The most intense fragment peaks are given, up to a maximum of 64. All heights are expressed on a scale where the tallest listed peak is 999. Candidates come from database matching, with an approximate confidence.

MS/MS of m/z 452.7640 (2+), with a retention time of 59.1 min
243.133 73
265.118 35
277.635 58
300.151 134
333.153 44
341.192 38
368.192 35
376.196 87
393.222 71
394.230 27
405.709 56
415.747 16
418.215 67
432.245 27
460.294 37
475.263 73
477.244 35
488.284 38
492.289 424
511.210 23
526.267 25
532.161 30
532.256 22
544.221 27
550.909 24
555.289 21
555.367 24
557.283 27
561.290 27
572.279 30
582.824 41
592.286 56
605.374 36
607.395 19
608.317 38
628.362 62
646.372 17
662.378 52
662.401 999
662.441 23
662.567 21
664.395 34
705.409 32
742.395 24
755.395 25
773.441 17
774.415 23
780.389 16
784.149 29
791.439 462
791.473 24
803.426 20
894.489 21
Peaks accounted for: {"243.13": "b2", "300.15": "b3", "376.20": "y3-NH3", "393.22": "y3", "475.26": "y4-NH3", "492.29": "y4", "605.37": "y5", "662.40": "y6", "774.42": "y7-NH3", "791.44": "y7"}
Proposed peptide: LEGLVAFR, probability 99%
Modifications: none
Formula: C42H69N11O11
Bonds covered: 5 of 7
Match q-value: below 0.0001

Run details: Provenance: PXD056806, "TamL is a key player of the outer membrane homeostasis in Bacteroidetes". Taxon: Flavobacterium johnsoniae. Sample details: medium: CYE medium. The proteins had been digested by trypsin. These spectra were measured on timsTOF Pro.